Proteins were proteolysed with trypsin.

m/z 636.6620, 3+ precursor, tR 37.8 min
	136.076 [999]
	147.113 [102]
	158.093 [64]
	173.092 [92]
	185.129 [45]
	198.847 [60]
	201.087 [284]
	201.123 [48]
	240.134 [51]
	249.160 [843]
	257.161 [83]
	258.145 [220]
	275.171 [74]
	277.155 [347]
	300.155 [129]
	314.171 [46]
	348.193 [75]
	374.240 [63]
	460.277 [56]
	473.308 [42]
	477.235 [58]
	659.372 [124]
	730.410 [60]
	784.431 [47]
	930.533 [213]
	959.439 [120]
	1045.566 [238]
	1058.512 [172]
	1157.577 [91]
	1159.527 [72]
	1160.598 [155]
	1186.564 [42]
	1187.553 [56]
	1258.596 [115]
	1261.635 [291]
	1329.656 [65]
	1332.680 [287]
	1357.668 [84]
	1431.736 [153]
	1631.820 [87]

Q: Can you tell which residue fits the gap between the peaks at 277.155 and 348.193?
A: The observed gap, 71.038, agrees with the residue mass of alanine (A), 71.037.

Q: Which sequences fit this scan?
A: YLAEVATDDARTEVVQK (99%)

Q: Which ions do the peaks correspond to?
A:
imm. Y	136.076
y1	147.113
internal AT	173.092
internal LA	185.129
internal AE	201.087
a2	249.160
y2-H2O	257.161
y2-NH3	258.145
y2	275.171
b2	277.155
internal AEV	300.155
internal LAE	314.171
b3	348.193
y3	374.240
y4	473.308
b4	477.235
y8	930.533
y9	1045.566
y10	1160.598
y11	1261.635
y12	1332.680
y13	1431.736
y15	1631.820

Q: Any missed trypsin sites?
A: Missed cleavage count: 1; located after R11.

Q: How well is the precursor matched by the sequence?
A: The calculated value is m/z 636.6618, and the resulting error is +0.3 ppm.

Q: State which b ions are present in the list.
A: b2, b3 and b4.